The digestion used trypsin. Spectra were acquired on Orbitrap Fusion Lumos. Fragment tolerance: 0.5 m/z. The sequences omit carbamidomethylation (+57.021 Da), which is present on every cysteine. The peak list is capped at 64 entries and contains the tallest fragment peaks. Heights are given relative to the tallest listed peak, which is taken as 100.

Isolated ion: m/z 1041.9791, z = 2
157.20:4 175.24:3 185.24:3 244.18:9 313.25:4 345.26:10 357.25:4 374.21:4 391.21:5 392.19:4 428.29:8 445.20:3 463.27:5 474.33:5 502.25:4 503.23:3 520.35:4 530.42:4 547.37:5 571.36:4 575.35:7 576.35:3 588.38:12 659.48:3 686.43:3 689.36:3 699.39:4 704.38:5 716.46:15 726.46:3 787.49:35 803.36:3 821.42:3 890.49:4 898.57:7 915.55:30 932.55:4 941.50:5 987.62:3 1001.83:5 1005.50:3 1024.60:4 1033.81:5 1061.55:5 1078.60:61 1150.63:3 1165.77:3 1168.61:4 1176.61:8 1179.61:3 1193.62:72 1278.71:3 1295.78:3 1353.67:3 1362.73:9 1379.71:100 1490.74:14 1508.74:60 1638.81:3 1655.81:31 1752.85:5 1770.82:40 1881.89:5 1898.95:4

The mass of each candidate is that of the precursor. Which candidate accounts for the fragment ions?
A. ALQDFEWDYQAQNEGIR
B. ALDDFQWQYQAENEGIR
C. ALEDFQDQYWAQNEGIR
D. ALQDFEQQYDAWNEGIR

Choice A (ALQDFEWDYQAQNEGIR). In terms of matched b and y ions, the counts are 22 for A, 7 for B, 11 for C and 14 for D.

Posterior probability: 99%
Peaks accounted for: y1 = 175.24, b2 = 185.24, b3 = 313.25, y3 = 345.26, b4 = 428.29, y4 = 474.33, a5 = 547.37, y5-NH3 = 571.36, b5 = 575.35, b5 M+1 = 576.35, y5 = 588.38, b6-H2O = 686.43, y6-NH3 = 699.39, b6 = 704.38, y6 = 716.46, y7 = 787.49, b7 = 890.49, y8-NH3 = 898.57, y8 = 915.55, b8-H2O = 987.62, b8 = 1005.50, y9-NH3 = 1061.55, y9 = 1078.60, b9-H2O = 1150.63, b9 = 1168.61, y10-NH3 = 1176.61, y10 = 1193.62, b10-H2O = 1278.71, y11-NH3 = 1362.73, y11 = 1379.71, y12-H2O = 1490.74, y12 = 1508.74, y13-NH3 = 1638.81, y13 = 1655.81, y14-H2O = 1752.85, y14 = 1770.82, y15-NH3 = 1881.89, y15 = 1898.95